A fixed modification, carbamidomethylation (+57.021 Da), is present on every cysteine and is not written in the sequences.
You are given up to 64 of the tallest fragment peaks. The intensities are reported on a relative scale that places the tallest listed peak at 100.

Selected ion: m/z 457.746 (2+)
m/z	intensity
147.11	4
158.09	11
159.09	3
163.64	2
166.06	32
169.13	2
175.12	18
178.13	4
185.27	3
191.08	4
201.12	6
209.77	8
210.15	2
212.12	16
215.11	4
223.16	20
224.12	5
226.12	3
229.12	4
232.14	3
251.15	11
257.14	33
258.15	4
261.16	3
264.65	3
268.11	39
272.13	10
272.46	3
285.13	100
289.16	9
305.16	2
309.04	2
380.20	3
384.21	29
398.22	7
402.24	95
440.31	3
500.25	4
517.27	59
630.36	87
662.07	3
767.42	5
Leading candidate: FHIDIGGR
Match probability: 0.99
Other contenders: n/a
Chemical formula: C41H63N13O11 | Intensity explained: 77% | Cleavages seen: 7 of 7 | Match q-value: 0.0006 | Residues whose order the peaks leave open: none
Marked peaks: 158.09 is y1-NH3, 175.12 is y1, 201.12 is internal-ID-CO, 215.11 is y2-NH3, 223.16 is internal-HI-CO, 229.12 is internal-ID, 232.14 is y2, 251.15 is internal-HI, 257.14 is a2, 272.13 is y3-NH3, 285.13 is b2, 289.16 is y3, 380.20 is b3-H2O, 384.21 is y7²⁺, 398.22 is b3, 402.24 is y4, 500.25 is y5-NH3, 517.27 is y5, 630.36 is y6, 767.42 is y7

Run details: Sample from Homo sapiens. Sample conditions: material: spermatozoa; clinical group: healthy normozoospermic fertile. Enzymatic digestion was performed using trypsin. These spectra were measured on Q Exactive HF.